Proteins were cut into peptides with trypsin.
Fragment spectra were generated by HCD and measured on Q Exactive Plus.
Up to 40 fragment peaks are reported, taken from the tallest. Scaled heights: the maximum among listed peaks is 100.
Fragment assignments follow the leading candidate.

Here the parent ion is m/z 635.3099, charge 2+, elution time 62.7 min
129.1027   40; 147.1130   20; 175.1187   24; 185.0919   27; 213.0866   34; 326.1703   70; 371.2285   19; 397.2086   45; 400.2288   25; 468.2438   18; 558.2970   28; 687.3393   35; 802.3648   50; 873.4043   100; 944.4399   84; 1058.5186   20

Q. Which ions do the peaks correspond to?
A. 175.1187 (y1 +R) | 400.2288 (y3 +PQ) | 558.2970 (y5 +SA) | 687.3393 (y6 +E) | 802.3648 (y7 +D) | 873.4043 (y8 +A) | 944.4399 (y9 +A) | 213.0866 (b2 +DP) | 326.1703 (b3 +L) | 397.2086 (b4 +A) | 468.2438 (b5 +A) | 185.0919 (a2)

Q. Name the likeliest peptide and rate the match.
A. DPLAADESAPQR
Probability correct: 0.99
Also possible: none close

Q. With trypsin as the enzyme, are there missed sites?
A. None.

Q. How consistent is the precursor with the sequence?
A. +4.4 ppm, based on a calculated m/z of 635.3071.

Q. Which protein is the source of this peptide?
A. Protein LTV1 homolog (LTV1, Q96GA3), residues 27 to 38.

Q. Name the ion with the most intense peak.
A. m/z 873.4043 is labelled y8, which refers to the last 8 residues (ADESAPQR), charge 1+.